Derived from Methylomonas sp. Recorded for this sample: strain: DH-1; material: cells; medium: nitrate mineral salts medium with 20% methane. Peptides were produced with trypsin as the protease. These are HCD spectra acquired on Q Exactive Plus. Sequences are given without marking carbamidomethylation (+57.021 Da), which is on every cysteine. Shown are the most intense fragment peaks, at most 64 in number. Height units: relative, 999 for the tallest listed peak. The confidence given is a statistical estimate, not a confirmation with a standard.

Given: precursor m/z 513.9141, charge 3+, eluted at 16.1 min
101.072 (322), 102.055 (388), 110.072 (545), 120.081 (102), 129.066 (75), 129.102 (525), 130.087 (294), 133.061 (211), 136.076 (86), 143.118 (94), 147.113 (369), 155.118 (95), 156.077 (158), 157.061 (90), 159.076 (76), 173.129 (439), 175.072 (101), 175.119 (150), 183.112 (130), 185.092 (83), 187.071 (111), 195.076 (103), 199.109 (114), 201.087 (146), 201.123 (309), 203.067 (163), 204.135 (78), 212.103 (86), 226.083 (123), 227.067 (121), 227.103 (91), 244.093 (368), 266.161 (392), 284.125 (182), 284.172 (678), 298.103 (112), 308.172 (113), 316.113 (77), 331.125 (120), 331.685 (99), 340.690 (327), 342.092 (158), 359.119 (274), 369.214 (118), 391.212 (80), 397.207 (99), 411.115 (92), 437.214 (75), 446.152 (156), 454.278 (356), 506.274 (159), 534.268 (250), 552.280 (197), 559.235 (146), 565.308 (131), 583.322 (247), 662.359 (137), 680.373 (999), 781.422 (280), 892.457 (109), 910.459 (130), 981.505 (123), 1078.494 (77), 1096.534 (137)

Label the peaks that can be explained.
147.113: y1+ +K
284.172: y2+ +H
454.278: y4+ +GL
583.322: y5+ +E
680.373: y6+ +P
340.690: y6++
781.422: y7+ +T
391.212: y7++
910.459: y8+ +E
981.505: y9+ +A
1096.534: y10+ +D
201.123: b2+ +LS
559.235: b5+ +DQD
129.102: y1-H2O+
130.087: y1-NH3+
266.161: y2-H2O+
565.308: y5-H2O+
662.359: y6-H2O+
331.685: y6-H2O++
892.457: y8-H2O+
183.112: b2-H2O+
173.129: a2+
159.076: int(DA-CO)
175.072: int(SD-CO)
187.071: int(DA)
199.109: int(TP)
201.087: int(AE)
203.067: int(SD)
227.103: int(PE)
244.093: int(DQ)
284.125: int(PEG)
298.103: int(DAE-H2O)
308.172: int(GLH)
316.113: int(DAE)
331.125: int(SDQ)
359.119: int(DQD)
397.207: int(PEGL)
437.214: int(EGLH)
446.152: int(SDQD)
534.268: int(PEGLH)
101.072: immonium Q
102.055: immonium E
110.072: immonium H

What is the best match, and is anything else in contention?
LSDQDAETPEGLHK [0.99]